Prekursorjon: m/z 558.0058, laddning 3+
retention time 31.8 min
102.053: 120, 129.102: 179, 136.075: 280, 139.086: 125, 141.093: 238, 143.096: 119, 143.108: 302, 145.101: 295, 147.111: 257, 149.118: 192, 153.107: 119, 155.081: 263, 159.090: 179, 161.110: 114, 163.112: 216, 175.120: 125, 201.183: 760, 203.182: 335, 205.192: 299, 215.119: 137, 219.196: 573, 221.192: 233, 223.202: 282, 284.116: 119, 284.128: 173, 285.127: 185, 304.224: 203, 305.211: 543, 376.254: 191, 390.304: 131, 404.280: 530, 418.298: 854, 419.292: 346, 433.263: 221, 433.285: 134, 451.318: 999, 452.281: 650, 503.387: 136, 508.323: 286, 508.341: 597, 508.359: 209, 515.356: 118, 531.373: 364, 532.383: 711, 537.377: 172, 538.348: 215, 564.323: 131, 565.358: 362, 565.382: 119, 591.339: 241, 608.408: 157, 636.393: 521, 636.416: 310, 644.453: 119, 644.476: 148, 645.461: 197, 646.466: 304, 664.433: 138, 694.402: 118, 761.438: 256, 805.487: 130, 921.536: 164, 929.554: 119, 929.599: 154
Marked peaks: y1+ at 451.318; b1+ at 452.281; y2+ at 508.341; tag ion at 305.211; b6+ at 921.536; a3+ at 608.408; y4+ at 664.433
ID: (+304.21)-FLALGDSGVGK(+304.21), probability 0.90
Mods: an iTRAQ 8-plex tag on the N-terminus and an iTRAQ 8-plex tag on K11 | Molecular formula: C62[13C]14H126N18[15N]2O21 | Monoisotopic mass: 1670.9817 Da | Error: +8.3 ppm | Taxon: Felis catus | Observed mass: 1670.996 Da | Residues the ladder does not order: L2-D6, G8-V9

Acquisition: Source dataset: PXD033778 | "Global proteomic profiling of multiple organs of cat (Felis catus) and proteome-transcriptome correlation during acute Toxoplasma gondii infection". Organism: Felis catus. Sample conditions: time: 7 days post-infection. Protease used: trypsin. Instrument = TripleTOF 5600.